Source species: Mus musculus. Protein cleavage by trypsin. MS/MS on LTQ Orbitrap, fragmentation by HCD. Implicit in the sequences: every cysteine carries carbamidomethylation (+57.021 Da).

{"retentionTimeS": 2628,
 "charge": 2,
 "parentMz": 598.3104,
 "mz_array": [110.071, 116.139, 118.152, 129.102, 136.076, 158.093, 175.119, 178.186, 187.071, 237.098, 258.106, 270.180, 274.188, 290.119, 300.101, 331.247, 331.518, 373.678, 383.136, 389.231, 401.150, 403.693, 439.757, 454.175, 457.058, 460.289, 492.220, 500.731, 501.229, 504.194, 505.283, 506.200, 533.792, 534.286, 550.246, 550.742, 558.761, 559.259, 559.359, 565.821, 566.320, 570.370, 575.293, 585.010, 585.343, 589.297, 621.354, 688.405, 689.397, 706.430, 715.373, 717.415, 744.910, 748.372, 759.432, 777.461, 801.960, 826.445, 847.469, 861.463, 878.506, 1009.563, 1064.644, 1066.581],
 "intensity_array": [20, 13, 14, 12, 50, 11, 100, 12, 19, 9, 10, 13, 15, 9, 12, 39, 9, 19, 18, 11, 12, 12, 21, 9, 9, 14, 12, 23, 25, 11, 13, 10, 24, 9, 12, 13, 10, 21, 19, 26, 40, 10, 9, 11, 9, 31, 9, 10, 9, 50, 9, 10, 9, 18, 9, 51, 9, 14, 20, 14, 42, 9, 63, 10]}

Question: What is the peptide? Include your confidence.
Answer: EGMTAFVEK(+28.03)R
Certainty: 0.90

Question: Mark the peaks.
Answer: 158.093: y1-NH3+, 175.119: y1+, 187.071: b2+, 290.119: a3+, 300.101: b3-H2O+, 331.247: y2+, 389.231: y6++, 401.150: b4-H2O+, 439.757: y7++, 460.289: y3+, 505.283: y8++, 533.792: y9++, 559.359: y4+, 589.297: precursor-H2O++, 688.405: y5-H2O+, 689.397: y5-NH3+, 706.430: y5+, 777.461: y6+, 878.506: y7+, 1009.563: y8+, 1066.581: y9+

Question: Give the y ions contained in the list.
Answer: y1, y2, y3, y4, y5, y6, y7, y8 and y9.

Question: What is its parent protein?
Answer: Enoyl-CoA hydratase, mitochondrial (Echs1, Q8BH95), residues 274 to 283.

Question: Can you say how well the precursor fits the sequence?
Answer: A theoretical m/z of 598.3106 puts the error at -0.4 ppm.